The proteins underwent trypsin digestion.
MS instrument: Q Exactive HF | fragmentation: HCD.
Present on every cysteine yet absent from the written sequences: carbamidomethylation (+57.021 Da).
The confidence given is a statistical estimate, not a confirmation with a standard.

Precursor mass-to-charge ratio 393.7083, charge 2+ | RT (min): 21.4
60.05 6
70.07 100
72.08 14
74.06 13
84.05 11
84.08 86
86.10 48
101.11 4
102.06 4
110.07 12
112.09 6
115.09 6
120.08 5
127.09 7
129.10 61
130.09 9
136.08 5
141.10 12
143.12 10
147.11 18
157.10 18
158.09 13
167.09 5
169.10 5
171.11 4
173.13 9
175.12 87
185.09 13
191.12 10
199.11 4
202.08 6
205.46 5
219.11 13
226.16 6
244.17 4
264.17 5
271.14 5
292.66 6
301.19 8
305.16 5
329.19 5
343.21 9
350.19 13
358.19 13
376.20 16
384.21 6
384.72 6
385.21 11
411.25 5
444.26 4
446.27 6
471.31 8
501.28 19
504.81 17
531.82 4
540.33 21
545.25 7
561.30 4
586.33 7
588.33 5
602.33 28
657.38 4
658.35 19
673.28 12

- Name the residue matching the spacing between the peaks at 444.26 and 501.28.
  The peaks are 57.02 apart, matching glycine (G) with residue mass 57.02.

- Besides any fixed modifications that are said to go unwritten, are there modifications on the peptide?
  Nope.

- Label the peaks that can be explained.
  175.12 is y1 +R; 343.21 is y3 +PA; 444.26 is y4 +T; 501.28 is y5 +G; 602.33 is y6 +T; 350.19 is y7(2+) +P; 185.09 is b2 +SP; 158.09 is y1-17; 292.66 is y6-18(2+); 60.05 is a1; 157.10 is a2; 70.07 is immonium P; 74.06 is immonium T; 112.09 is immonium R-17

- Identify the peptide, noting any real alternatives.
  1. SPTGTPAR	0.99

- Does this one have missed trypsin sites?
  No, none.